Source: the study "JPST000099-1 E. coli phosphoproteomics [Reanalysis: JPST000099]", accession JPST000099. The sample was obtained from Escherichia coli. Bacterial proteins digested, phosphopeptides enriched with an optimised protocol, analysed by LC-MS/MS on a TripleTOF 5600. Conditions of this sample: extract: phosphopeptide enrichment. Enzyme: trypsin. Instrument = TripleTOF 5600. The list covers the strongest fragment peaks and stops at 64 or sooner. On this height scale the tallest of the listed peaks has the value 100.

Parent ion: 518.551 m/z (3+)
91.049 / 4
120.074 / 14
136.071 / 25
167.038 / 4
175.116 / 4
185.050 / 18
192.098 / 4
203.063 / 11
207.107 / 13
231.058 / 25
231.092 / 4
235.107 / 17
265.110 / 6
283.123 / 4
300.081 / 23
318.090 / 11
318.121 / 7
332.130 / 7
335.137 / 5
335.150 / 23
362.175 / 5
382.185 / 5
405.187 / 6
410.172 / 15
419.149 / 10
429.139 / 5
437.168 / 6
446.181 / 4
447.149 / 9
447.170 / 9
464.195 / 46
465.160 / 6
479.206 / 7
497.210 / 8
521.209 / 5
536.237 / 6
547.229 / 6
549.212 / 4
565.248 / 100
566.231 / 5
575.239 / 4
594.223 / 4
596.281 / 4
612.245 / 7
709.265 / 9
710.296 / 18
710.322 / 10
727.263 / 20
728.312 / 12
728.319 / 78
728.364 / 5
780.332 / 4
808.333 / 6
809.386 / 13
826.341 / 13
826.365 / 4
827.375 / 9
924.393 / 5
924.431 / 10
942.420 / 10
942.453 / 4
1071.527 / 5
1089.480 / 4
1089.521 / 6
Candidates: {"DDSFFDVYTEC(cam)R": "99%"}
Chemical formula: C67H92N16O25S
Matched intensity: 56%
Backbone bonds with an ion: 9 of 11
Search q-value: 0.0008
Organism: Escherichia coli
Order not fixed by the main ion series: F5-D6
Marked peaks:
175.12  y1
203.06  a2
231.06  b2
235.11  int. SF
283.12  y4^2
300.08  b3-H2O
318.09  b3
318.12  y2-NH3
335.15  y2
362.18  int. FDV
405.19  y6-H2O^2
410.17  int. FFD
437.17  a4
446.18  y3-H2O
447.15  b4-H2O
447.17  y3-NH3
464.20  y3
465.16  b4
536.24  y8-H2O^2
547.23  y4-H2O
565.25  y4
594.22  b5-H2O
710.30  y5-H2O
727.26  b6
728.31  y5
826.34  b7
827.38  y6
924.39  y7-H2O
1089.48  y8